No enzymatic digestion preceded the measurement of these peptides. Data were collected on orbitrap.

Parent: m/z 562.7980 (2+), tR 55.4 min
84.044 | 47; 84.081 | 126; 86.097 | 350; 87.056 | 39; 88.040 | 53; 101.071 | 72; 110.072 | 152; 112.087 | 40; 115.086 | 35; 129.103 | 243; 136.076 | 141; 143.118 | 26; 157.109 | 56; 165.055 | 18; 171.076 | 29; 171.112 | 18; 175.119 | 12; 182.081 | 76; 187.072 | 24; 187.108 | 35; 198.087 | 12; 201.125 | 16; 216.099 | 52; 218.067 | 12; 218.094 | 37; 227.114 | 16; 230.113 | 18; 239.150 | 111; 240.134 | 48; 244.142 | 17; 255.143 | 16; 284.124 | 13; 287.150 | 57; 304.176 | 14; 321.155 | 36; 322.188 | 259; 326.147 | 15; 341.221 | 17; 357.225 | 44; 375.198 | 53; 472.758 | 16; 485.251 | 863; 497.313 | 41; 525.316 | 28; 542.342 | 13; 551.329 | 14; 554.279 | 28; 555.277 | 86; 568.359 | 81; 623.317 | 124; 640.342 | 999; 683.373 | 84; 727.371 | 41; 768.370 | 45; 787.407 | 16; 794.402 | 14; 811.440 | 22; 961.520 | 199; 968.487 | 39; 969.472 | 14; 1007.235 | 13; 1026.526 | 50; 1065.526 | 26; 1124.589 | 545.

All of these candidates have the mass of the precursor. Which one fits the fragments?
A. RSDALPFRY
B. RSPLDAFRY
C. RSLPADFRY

C, namely RSLPADFRY. Matched b and y ion counts: 6 for A, 6 for B and 9 for C.

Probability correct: 99%
Fragment assignments: 640.342 is b_6+; 485.251 is y_3+; 1124.589 is precursor+; 86.097 is imm L/I; 136.076 is imm Y; 623.317 is b_6-NH3+; 182.081 is y_1+; 88.040 is imm D; 768.370 is y_6+; 357.225 is b_3+; 112.087 is imm R-NH3; 968.487 is y_8+; 321.155 is y_2-NH3+; 554.279 is precursor-NH3++; 525.316 is b_5+; 187.072 is internal AD; 244.142 is b_2+; 787.407 is b_7+; 227.114 is b_2-NH3+; 201.125 is internal SL; 304.176 is internal FR; 284.124 is internal PAD